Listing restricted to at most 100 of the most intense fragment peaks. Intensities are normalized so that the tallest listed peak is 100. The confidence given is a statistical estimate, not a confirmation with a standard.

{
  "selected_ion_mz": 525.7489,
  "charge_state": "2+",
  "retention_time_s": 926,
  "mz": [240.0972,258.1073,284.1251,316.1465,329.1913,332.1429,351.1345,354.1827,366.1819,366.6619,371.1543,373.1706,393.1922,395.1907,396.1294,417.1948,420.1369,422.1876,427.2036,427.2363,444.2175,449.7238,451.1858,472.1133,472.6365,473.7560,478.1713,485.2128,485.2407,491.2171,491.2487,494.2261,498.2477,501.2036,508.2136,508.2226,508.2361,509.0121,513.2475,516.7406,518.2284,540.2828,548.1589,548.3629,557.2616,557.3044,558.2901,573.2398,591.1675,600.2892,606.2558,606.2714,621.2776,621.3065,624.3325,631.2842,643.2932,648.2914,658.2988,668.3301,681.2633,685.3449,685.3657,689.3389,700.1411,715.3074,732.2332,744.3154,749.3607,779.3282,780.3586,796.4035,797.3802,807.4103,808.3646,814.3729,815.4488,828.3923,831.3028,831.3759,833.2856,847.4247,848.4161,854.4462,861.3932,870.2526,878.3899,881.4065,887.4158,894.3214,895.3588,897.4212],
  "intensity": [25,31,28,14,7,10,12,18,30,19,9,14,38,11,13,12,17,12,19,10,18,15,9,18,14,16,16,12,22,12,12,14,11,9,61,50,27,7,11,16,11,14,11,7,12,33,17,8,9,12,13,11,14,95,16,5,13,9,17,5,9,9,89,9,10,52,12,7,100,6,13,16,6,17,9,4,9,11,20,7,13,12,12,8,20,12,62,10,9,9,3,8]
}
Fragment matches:
| m/z | ion |
|---|---|
| 393.1922 | y3 +AM[Oxidation]R |
| 508.2226 | y4 +D |
| 621.3065 | y5 +I |
| 749.3607 | y6 +Q |
| 878.3899 | y7 +E |
| 658.2988 | b6 |
| 329.1913 | y3-CH4SO |
| 444.2175 | y4-CH4SO |
| 557.3044 | y5-CH4SO |
| 685.3657 | y6-CH4SO |
| 366.1819 | y6-H2O++ |
| 861.3932 | y7-NH3 |
| 284.1251 | b3-H2O |
| 516.7406 | p-H2O++ |
Ranked matches: {"ATEQIDAM[Oxidation]R": "99%"}
Modified residues: oxidation on M8
Elemental formula: C41H71N13O17S
Precursor mass error: +2.0 ppm
Matched intensity: 37%
Protein's organism: Caulobacter vibrioides
Neutral mass: 1049.483 Da

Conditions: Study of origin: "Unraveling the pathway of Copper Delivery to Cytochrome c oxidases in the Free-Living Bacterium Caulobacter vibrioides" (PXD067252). Material from Caulobacter vibrioides NA1000 was analysed. Sample details: strain: NA1000; material: whole cells. enzyme=trypsin. Instrument = timsTOF Pro.